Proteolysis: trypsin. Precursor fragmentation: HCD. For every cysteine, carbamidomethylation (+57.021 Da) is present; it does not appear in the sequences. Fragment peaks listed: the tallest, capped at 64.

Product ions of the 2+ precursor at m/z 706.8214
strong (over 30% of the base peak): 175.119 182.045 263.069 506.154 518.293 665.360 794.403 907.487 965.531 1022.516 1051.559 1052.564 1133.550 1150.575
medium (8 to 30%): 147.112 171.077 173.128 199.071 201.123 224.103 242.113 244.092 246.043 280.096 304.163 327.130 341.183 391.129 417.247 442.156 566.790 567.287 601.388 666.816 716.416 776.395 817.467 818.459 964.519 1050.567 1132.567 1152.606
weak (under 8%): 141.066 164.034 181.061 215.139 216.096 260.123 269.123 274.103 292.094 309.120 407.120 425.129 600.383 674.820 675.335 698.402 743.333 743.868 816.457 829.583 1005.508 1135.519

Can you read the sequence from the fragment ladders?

At charge 2+, a precursor m/z of 706.8214 gives a neutral mass of 1411.628 Da.

Here is the y series, read from the C-terminus and starting from water plus a proton (19.018):
y1 175.119: +156.101 = R
y2 304.163: +129.044 = E
y3 417.247: +113.084 = L/I
y4 518.293: +101.046 = T
y5 665.360: +147.067 = F
y6 794.403: +129.043 = E
y7 907.487: +113.084 = L/I
y8 1022.516: +115.029 = D
y9 1150.575: +128.059 = Q
The whole peptide (MH+) lies 262.06 above the last y ion, matching a gap that fits D + M(+15.99) (order open)

Here is the b series, read from the N-terminus and starting from a proton (1.007):
b2 263.069: +262.062 = a gap that fits D + M(+15.99), or M + M (order open)
b3 391.129: +128.060 = Q
b4 506.154: +115.025 = D

These singly charged ions give only part of the sequence: <262.062>QDLEFTLER. Mass does not tell L from I, so L stands for either.

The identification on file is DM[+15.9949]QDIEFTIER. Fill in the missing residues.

DM[+15.9949] weighs 262.062, for the gap of 262.062.
Calculated mass 1411.629 Da; observed 1411.628 Da.

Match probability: 99%
Peak assignments: 175.12 [y1+]; 199.07 [b2-CH4SO+]; 215.14 [int TI]; 216.10 [int QD-CO]; 244.09 [int QD]; 263.07 [b2+]; 304.16 [y2+]; 327.13 [b3-CH4SO+]; 391.13 [b3+]; 417.25 [y3+]; 442.16 [b4-CH4SO+]; 506.15 [b4+]; 518.29 [y4+]; 566.79 [y9-H2O++]; 567.29 [y9-H2O++ 13C]; 665.36 [y5+]; 674.82 [precursor-CH4SO++]; 776.40 [y6-H2O+]; 794.40 [y6+]; 907.49 [y7+]; 1022.52 [y8+]; 1132.57 [y9-H2O+]; 1133.55 [y9-NH3+]; 1150.58 [y9+]